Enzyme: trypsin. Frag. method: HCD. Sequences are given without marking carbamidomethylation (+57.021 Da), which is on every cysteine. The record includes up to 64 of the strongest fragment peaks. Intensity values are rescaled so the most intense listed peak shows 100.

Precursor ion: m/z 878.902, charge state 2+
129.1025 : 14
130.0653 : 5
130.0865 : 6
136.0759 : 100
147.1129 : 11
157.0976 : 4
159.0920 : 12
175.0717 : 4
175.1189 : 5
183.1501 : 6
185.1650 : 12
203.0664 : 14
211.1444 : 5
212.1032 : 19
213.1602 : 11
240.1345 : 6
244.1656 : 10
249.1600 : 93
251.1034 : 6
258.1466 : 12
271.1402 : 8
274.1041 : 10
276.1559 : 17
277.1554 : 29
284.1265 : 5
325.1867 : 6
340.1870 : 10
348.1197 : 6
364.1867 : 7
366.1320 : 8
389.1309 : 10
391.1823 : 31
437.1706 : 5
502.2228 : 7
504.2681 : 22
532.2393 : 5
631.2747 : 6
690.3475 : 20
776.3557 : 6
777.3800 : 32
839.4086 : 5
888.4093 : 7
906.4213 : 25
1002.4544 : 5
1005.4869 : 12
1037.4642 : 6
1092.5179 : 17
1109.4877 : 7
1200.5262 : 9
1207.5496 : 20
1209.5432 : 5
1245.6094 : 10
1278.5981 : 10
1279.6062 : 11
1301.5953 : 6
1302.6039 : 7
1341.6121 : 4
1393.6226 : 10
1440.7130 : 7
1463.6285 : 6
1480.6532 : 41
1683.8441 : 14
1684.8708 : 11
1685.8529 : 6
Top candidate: LYSDADSVESWIDEK
Probability: 99%
PTMs: none
Formula: C77H113N17O30
Theoretical neutral mass: 1755.7839 Da
Backbone bonds with an ion: 13 of 14
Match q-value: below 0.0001
Peaks accounted for: imm(Y) = 136.0759, a2 = 249.1600, y13 = 1480.6532, y6 = 777.3800, y3 = 391.1823, b2 = 277.1554, y7 = 906.4213, y4 = 504.2681, y10 = 1207.5496, y5 = 690.3475, y9 = 1092.5179, y2 = 276.1559, y1-H2O = 129.1025, SD internal = 203.0664, y8 = 1005.4869, y2-H2O = 258.1466, imm(W) = 159.0920, y1 = 147.1129, y11 isotope = 1279.6062, SDAD internal = 389.1309, SDA internal = 274.1041, y12 = 1393.6226, y11 = 1278.5981, YSD internal = 366.1320, b3 = 364.1867, y7-H2O = 888.4093, y1-NH3 = 130.0865, b13-H2O = 1463.6285, YS internal = 251.1034, YSD-H2O internal = 348.1197, YSDA internal = 437.1706, b5-H2O = 532.2393, SD-CO internal = 175.0717